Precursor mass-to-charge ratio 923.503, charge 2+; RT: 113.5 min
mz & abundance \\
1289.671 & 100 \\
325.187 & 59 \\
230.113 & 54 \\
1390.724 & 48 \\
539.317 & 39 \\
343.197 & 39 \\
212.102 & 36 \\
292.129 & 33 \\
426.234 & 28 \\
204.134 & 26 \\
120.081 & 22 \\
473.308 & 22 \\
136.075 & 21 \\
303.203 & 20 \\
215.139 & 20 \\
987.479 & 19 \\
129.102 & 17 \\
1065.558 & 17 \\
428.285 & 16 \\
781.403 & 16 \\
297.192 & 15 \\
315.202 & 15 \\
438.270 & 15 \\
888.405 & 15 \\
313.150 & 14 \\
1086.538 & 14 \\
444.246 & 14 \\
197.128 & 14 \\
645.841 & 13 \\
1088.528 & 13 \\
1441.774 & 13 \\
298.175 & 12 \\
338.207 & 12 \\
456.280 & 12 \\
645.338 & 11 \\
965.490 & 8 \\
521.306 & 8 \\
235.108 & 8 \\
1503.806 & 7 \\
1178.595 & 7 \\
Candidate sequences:
- GATLLTPNLSEFEAVVGK, good
Modified residues: none; Calculated mass: 1844.9884 Da; Explained intensity: 73%; Cleavages seen: 8 of 17; Order not shown by the fragments: G1-T3, P7-L9, S10-E13, A14-V15, G17-K18
Assigned peaks: y2 (204.134) | y3 (303.203) | y5 (473.308) | y9 (965.490) | y12 (1289.671) | y12++ (645.338) | y13 (1390.724) | y14 (1503.806) | b3 (230.113) | b4 (343.197) | b5 (456.280) | y1-H2O (129.102) | b3-H2O (212.102) | b4-H2O (325.187) | b5-H2O (438.270) | b6-H2O (539.317) | a4 (315.202) | a5 (428.285) | int TL-H2O (197.128) | int TL (215.139) | int TPN (313.150) | int LTPN (426.234) | imm(F) (120.081) | y12++ isotope (645.841)

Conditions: The enzyme used for digestion was trypsin. Acquisition was done on Q Exactive HF.